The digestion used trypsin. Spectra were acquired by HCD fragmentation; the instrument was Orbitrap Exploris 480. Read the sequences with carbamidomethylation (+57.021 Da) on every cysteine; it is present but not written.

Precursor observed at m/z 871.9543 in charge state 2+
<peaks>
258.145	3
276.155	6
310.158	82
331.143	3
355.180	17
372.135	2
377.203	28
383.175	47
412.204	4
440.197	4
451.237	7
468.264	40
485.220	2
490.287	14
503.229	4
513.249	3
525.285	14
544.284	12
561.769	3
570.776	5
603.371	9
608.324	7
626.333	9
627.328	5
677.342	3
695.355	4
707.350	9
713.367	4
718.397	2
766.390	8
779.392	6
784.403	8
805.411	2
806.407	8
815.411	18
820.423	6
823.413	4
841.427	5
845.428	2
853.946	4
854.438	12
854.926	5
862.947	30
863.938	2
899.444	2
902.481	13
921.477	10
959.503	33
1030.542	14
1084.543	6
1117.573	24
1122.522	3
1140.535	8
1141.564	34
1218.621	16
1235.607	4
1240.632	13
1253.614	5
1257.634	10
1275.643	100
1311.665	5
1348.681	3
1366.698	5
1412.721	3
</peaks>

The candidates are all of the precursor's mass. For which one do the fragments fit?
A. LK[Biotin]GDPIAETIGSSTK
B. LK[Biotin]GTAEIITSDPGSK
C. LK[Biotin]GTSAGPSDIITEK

Answer: C

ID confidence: 0.90
Marked peaks:
| m/z | ion |
|---|---|
| 258.15 | y2-H2O+ |
| 276.16 | y2+ |
| 377.20 | y3+ |
| 412.20 | internal-K[Biotin]G |
| 451.24 | b2-NH3+ |
| 468.26 | b2+ |
| 490.29 | y4+ |
| 513.25 | internal-K[Biotin]GT |
| 525.29 | b3+ |
| 561.77 | b10-H2O++ |
| 570.78 | b10++ |
| 603.37 | y5+ |
| 608.32 | b4-H2O+ |
| 626.33 | b4+ |
| 695.36 | b5-H2O+ |
| 713.37 | b5+ |
| 718.40 | y6+ |
| 766.39 | b6-H2O+ |
| 784.40 | b6+ |
| 806.41 | y14-H2O++ |
| 815.41 | y14++ |
| 823.41 | b7-H2O+ |
| 841.43 | b7+ |
| 862.95 | prec-H2O++ |
| 902.48 | y8+ |
| 959.50 | y9+ |
| 1030.54 | y10+ |
| 1117.57 | y11+ |
| 1122.52 | b10-H2O+ |
| 1140.54 | b10+ |
| 1218.62 | y12+ |
| 1235.61 | b11-H2O+ |
| 1253.61 | b11+ |
| 1257.63 | y13-H2O+ |
| 1275.64 | y13+ |
| 1348.68 | b12-H2O+ |
| 1366.70 | b12+ |